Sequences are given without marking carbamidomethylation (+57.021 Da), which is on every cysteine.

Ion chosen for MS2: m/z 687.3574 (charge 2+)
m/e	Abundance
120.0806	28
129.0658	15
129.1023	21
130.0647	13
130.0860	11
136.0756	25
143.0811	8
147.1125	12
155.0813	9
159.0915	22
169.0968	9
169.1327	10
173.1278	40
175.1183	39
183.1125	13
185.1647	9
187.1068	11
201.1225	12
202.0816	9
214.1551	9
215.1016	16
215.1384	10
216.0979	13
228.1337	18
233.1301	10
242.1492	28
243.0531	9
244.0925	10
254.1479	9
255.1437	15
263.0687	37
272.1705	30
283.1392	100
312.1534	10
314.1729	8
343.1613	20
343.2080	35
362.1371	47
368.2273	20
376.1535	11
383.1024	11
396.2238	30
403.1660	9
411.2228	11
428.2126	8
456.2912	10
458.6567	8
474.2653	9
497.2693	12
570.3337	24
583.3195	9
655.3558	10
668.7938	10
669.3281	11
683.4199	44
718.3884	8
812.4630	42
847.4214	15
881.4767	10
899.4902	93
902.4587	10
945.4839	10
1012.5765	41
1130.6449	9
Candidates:
#1 VDM(+15.99)LSEINIAPR 0.99
Elemental formula: C58H100N16O20S
Theoretical neutral mass: 1372.7021 Da
Precursor error: -1.3 ppm
Explained intensity: 42%
Cleavages seen: 10 of 11
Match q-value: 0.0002
Protein match: CCR4-NOT transcription complex subunit 1 (CNOT1, A5YKK6)
Protein's organism: Homo sapiens
Neutral mass: 1372.700 Da
Order not fixed by the main ion series: V1-D2
Ion assignments: 175.1183 [y1], 187.1068 [a2], 215.1016 [b2], 255.1437 [y2-NH3], 272.1705 [y2], 343.2080 [y3], 362.1371 [b3], 376.1535 [DM(+15.99)L internal], 396.2238 [NIAP internal], 411.2228 [b4-CH4SO], 456.2912 [y4], 570.3337 [y5], 655.3558 [precursor-CH4SO++], 683.4199 [y6], 812.4630 [y7], 881.4767 [y8-H2O], 899.4902 [y8], 1012.5765 [y9]

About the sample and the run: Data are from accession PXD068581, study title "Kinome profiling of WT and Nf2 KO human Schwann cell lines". Sample origin: Homo sapiens. Experimental condition: strain: hTERT ipn02.3 2lambda Schwann cell line; material: cultured Schwann cells; genotype: NF2 knockout; clone: NF2 knockout clone 3; medium: DMEM with 10% fetal bovine serum; extract: multiplexed kinase inhibitor bead (MIB) enrichment. The proteins had been digested by trypsin. Note that the data were acquired on Q Exactive HF with HCD fragmentation.